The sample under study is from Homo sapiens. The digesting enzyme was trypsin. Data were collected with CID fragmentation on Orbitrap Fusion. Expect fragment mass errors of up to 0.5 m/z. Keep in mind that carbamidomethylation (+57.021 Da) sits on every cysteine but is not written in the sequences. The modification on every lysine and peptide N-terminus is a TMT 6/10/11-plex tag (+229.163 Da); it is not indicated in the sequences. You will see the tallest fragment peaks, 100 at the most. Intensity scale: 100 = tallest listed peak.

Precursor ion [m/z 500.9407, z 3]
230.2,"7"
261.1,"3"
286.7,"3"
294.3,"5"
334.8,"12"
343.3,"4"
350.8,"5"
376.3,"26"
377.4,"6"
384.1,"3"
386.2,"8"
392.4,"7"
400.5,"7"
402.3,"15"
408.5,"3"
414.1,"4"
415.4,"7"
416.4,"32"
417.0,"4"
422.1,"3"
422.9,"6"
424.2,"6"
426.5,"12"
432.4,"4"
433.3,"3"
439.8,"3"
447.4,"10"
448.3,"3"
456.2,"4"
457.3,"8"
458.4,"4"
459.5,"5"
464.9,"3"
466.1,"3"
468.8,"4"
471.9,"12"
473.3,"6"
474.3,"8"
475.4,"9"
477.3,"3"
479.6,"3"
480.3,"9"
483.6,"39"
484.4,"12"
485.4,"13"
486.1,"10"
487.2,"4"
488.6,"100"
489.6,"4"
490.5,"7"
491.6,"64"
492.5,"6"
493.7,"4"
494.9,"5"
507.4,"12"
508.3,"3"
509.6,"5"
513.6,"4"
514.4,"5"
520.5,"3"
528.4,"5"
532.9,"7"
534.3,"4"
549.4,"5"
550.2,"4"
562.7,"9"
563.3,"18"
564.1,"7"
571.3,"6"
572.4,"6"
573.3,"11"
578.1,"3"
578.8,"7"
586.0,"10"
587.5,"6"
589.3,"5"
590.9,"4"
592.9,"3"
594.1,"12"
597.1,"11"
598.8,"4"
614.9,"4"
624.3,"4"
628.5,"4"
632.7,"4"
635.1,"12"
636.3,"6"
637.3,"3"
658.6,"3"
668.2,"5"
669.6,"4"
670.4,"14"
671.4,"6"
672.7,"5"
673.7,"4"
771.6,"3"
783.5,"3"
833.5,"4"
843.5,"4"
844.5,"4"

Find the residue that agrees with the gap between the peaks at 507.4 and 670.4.
Spacing 163.0 -> tyrosine (Y), residue mass 163.1.

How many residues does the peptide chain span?
Residues: 8.

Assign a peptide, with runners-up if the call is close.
{"HGPFYYMK": "95%"}

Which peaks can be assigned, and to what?
y1 = 376.3; y2 = 507.4; y3 = 670.4; y4 = 833.5; b2 = 424.2; b4^2 = 334.8; b5^2 = 416.4; b7^2 = 563.3; y1 isotope = 377.4; y2 isotope = 508.3; y3 isotope = 671.4

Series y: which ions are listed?
y1, y2, y3 and y4.